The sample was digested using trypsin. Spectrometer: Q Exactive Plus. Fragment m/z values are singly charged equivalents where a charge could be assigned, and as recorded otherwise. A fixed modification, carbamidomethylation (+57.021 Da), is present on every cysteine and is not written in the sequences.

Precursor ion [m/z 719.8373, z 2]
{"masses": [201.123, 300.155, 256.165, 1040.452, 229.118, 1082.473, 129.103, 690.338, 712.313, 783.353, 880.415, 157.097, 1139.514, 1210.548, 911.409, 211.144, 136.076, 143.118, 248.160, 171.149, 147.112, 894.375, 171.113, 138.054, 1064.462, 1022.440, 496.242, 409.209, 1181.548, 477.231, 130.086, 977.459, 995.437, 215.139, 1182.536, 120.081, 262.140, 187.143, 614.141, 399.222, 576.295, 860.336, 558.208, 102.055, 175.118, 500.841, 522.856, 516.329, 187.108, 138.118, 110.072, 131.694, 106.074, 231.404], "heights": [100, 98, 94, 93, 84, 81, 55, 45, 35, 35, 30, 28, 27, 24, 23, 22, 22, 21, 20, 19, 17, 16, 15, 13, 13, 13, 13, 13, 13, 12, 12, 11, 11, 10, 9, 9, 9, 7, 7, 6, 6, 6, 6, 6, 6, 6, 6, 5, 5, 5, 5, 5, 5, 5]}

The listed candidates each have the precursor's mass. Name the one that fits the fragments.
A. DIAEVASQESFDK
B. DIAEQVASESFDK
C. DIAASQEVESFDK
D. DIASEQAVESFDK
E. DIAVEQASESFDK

DIAVEQASESFDK, option E. Matches (b and y ions) = 9 for A, 10 for B, 8 for C, 8 for D and 13 for E.

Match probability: 0.99
Fragment annotation:
- immonium E, 102.055
- immonium F, 120.081
- y1-H2O, 129.103
- y1-NH3, 130.086
- internal AV-CO, 143.118
- y1, 147.112
- internal AV, 171.113
- a2, 201.123
- b2, 229.118
- y2, 262.140
- b3, 300.155
- b4, 399.222
- y3, 409.209
- y4, 496.242
- y6, 712.313
- y7, 783.353
- y8-NH3, 894.375
- y8, 911.409
- y9-H2O, 1022.440
- y9, 1040.452
- y10, 1139.514
- y11, 1210.548